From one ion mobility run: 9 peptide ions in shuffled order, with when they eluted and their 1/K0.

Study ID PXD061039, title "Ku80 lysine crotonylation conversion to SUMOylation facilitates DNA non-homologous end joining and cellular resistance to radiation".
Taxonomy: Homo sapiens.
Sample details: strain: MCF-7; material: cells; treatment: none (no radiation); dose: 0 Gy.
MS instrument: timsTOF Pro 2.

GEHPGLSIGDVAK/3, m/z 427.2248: 26.2 min, 1/K0 0.747
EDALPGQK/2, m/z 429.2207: 14.3 min, 1/K0 0.770
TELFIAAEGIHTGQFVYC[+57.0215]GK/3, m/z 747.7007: 46.5 min, 1/K0 0.945
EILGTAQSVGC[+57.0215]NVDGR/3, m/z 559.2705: 29.0 min, 1/K0 0.812
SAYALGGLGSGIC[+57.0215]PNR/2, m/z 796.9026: 38.0 min, 1/K0 1.051
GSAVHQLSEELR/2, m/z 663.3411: 23.9 min, 1/K0 0.958
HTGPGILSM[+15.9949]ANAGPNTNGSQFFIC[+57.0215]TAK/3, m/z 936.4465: 40.6 min, 1/K0 1.024
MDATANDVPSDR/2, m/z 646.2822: 16.3 min, 1/K0 0.924
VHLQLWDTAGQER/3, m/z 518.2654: 35.2 min, 1/K0 0.781